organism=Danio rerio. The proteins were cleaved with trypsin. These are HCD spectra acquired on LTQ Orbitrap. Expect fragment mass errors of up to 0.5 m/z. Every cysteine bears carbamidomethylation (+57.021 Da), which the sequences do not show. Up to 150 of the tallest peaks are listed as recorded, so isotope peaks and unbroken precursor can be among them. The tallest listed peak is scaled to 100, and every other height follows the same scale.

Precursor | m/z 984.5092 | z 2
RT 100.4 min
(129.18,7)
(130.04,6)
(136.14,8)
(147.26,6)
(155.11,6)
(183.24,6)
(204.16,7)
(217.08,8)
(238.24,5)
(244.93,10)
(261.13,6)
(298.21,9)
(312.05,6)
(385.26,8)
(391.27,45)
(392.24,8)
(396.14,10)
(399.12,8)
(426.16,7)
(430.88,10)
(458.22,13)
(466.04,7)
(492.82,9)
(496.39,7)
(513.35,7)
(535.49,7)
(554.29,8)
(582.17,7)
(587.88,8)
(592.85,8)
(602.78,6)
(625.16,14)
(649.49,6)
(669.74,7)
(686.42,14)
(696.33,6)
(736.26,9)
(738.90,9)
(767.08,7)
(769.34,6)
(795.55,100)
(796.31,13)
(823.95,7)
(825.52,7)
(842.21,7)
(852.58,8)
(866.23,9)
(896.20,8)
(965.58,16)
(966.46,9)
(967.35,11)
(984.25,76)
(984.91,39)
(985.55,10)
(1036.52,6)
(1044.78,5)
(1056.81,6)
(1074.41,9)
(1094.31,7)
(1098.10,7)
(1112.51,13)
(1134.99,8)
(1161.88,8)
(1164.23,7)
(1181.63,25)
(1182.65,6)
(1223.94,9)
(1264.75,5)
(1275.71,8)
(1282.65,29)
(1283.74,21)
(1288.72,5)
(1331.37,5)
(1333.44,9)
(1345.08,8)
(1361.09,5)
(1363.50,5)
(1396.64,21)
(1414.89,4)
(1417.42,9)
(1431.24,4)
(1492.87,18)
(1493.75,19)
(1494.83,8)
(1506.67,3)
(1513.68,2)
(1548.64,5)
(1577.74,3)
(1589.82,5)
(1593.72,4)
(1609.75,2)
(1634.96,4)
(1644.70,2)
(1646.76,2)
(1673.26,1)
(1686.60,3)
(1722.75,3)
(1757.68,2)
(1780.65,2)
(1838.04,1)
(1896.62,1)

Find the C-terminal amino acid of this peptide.
Lysine, written K.

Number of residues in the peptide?
Length: 19 residues.

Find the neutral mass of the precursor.
The m/z less the proton mass (1.00728), all multiplied by 2, is 1967.004 Da.

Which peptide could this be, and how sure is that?
YGTGPPITSEAVVAAYPFK (99%)

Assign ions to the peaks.
y7	795.55
y3	391.27
y12	1282.65
y11	1181.63
y12 13C	1283.74
b15-H2O	1396.64
y14 13C	1493.75
y14	1492.87
y9	965.58
b7	686.42
b5-H2O	458.22
b11	1074.41
y9 13C	966.46
y4	554.29
y3 13C	392.24
y1-H2O	129.18
y16^2+	823.95
y6	696.33
y11 13C	1182.65
b8-H2O	769.34
y1	147.26
y15	1589.82
y12-H2O	1264.75
b15	1414.89
b16	1577.74

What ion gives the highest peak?
m/z 795.55 corresponds to y7, i.e. the last 7 residues (VAAYPFK), charge 1+.

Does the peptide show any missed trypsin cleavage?
No, none.

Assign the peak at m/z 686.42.
Peak at m/z 686.42, assigned b7: the first 7 residues (YGTGPPI), charge 1+.